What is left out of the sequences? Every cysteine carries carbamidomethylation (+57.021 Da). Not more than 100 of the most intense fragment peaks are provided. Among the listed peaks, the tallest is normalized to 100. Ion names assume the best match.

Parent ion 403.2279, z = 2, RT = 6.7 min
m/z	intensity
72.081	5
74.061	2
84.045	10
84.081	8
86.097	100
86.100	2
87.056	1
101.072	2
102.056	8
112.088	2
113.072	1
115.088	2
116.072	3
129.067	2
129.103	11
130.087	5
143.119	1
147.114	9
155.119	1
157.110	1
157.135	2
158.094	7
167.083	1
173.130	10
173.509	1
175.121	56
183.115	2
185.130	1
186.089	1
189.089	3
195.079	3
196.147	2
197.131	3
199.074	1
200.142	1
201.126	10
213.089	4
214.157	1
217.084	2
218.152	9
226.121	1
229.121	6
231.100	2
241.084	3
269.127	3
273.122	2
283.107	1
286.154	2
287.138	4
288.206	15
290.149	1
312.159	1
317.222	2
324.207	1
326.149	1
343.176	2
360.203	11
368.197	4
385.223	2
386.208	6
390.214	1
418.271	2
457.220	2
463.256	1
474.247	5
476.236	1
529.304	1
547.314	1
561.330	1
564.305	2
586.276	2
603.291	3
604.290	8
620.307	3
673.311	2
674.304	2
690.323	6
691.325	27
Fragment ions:
147.11: y1
218.15: y2
463.26: y5
564.31: y6
129.10: y1-H2O
130.09: y1-NH3
201.13: y2-NH3
101.07: a1
214.16: a2
74.06: imm. T
84.05: imm. Q-NH3
84.08: imm. K-NH3
86.10: imm. L/I
Plausible peptides:
1) QITGSTAK (good)
Explained intensity: 39%; Cleavages seen: 4 of 7; Protein match: Tryptophan--tRNA ligase, cytoplasmic (WRS1, Q12109); Position in protein: 203-210; Protein's organism: Saccharomyces cerevisiae; Residues whose order the peaks leave open: Q1-I2, G4-T6

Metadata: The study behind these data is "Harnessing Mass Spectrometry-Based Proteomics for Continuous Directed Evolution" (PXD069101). The sample under study is from Saccharomyces cerevisiae. The sample: method: nano C18 LC, Orbitrap Fusion DDA, label-free. For digestion, trypsin was used. Peptides were fragmented with HCD.